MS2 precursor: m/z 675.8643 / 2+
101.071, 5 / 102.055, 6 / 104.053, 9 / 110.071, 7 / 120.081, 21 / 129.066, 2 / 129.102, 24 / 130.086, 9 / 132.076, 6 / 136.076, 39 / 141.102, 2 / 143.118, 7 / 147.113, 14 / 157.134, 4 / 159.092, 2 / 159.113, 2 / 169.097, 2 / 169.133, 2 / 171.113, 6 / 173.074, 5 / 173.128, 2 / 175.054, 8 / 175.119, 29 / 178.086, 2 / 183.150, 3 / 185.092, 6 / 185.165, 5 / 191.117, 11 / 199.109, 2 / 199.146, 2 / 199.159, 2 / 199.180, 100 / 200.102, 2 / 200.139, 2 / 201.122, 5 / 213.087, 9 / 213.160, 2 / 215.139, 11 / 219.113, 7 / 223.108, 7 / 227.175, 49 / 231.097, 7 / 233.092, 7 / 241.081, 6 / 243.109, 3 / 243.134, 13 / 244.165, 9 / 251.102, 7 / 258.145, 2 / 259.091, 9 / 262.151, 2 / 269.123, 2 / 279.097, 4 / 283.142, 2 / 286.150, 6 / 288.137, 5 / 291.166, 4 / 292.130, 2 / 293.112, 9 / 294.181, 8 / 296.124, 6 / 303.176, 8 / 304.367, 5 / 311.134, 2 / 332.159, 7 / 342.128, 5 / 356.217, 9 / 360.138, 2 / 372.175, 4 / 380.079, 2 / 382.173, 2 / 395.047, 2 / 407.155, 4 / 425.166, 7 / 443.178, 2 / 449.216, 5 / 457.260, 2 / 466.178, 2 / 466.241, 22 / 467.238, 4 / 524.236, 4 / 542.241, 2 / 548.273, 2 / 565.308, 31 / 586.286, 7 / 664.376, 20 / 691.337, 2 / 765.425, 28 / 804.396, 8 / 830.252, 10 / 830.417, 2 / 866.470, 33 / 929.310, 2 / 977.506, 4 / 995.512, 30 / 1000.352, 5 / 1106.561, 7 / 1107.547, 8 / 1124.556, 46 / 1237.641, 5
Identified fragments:
m/z 101.071: immonium Q
m/z 102.055: immonium E
m/z 136.076: immonium Y
m/z 173.128: int(TV-CO)
m/z 175.119: y1
m/z 199.180: a2
m/z 201.122: int(TV)
m/z 213.087: int(ET-H2O)
m/z 215.139: int(LE-CO)
m/z 227.175: b2
m/z 231.097: int(ET)
m/z 241.081: int(EE-H2O)
m/z 243.134: int(LE)
m/z 259.091: int(EE)
m/z 286.150: y2-NH3
m/z 292.130: int(YQ)
m/z 303.176: y2
m/z 342.128: int(EET-H2O)
m/z 356.217: b3
m/z 360.138: int(EET)
m/z 372.175: int(LEE)
m/z 449.216: y3-NH3
m/z 466.241: y3
m/z 565.308: y4
m/z 664.376: y5
m/z 765.425: y6
m/z 866.470: y7
m/z 977.506: y8-H2O
m/z 995.512: y8
m/z 1124.556: y9
m/z 1237.641: y10
Candidate sequences:
1) LLEETTVVYQR 99%
Modifications: none; Precursor mass error: -3.7 ppm; Source protein: RRM domain-containing protein (PCOR1329_LOCUS43318, A0ABN9TXL9); Position in protein: 103-113

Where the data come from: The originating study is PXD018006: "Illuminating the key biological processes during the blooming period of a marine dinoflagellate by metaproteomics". Biological source: Prorocentrum donghaiense. Sample details: material: cells (field phytoplankton); setting: coastal sea, dinoflagellate bloom area; extract: tryptic peptides, high-pH reversed-phase fraction. Digestion was done with trypsin. Acquired on Q Exactive HF with HCD.